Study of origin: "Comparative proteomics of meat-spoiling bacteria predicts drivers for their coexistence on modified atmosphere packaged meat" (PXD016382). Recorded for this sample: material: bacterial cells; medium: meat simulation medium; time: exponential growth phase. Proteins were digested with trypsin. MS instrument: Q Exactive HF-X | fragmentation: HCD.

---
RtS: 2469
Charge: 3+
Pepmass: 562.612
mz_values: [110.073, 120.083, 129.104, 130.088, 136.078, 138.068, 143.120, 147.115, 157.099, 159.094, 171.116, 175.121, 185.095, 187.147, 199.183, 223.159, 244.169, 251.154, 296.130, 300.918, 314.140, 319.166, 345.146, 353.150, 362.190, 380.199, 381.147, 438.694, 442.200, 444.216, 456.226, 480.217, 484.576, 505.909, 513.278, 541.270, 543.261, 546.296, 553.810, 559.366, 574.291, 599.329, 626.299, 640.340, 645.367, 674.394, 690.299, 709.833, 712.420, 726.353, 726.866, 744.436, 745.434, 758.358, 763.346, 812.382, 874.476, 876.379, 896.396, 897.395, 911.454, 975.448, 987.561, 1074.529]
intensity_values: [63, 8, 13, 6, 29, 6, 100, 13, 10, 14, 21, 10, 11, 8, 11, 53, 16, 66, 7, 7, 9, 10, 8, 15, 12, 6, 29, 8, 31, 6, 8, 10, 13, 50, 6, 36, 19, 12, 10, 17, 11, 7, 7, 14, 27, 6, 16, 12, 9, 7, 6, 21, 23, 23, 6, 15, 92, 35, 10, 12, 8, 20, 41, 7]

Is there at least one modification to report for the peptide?
Yep: oxidation on M10.

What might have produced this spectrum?
* GLPSEQVVWM[+15.9949]SHGDK (0.99)

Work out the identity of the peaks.
H immonium (110.07); y1-H2O (129.10); y1-NH3 (130.09); a2 (143.12); y1 (147.12); W immonium (159.09); b2 (171.12); int. PSE-H2O (296.13); int. PSE (314.14); y3 (319.17); int. SEQ (345.15); y7^2 (438.69); int. PSEQ (442.20); int. SEQV (444.22); y4 (456.23); y13^3 (505.91); int. PSEQV (541.27); y5 (543.26); y6-CH4SO (626.30); int. PSEQVV (640.34); y6 (690.30); y12^2 (709.83); y13^2 (758.36); y7-CH4SO (812.38); y7 (876.38); y8-CH4SO (911.45); y8 (975.45); y9 (1074.53)
Likely co-fragmented peptide: HLEADLASIR, 2+, precursor 562.81. Ions: y1 (175.12); b2 (251.15); b3 (380.20); y5 (559.37); y6 (674.39); y7 (745.43); y8 (874.48); y9 (987.56)